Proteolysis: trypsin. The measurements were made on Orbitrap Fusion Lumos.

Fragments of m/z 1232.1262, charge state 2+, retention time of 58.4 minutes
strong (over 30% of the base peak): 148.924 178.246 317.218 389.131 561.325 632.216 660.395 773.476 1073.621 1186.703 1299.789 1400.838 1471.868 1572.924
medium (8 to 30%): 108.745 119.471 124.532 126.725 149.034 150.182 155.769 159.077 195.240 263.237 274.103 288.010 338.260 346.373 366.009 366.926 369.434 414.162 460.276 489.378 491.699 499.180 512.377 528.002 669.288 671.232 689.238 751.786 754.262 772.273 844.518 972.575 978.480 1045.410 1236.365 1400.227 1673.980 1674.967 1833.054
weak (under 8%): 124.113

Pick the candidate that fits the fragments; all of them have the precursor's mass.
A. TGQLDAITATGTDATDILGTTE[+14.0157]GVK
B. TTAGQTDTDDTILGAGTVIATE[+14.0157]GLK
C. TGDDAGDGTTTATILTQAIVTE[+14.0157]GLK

Choose C, TGDDAGDGTTTATILTQAIVTE[+14.0157]GLK. Matches among the b and y ions: 1 for A, 5 for B and 19 for C.

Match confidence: high
Fragment assignments: 317.218 y3+, 460.276 y4+, 561.325 y5+, 660.395 y6+, 773.476 y7+, 844.518 y8+, 972.575 y9+, 1073.621 y10+, 1186.703 y11+, 1299.789 y12+, 1400.838 y13+, 1471.868 y14+, 1572.924 y15+, 1673.980 y16+, 159.077 b2+, 274.103 b3+, 389.131 b4+, 632.216 b7+, 689.238 b8+, 499.180 b6-H2O+, 671.232 b8-H2O+, 772.273 b9-H2O+, 1045.410 b12-H2O+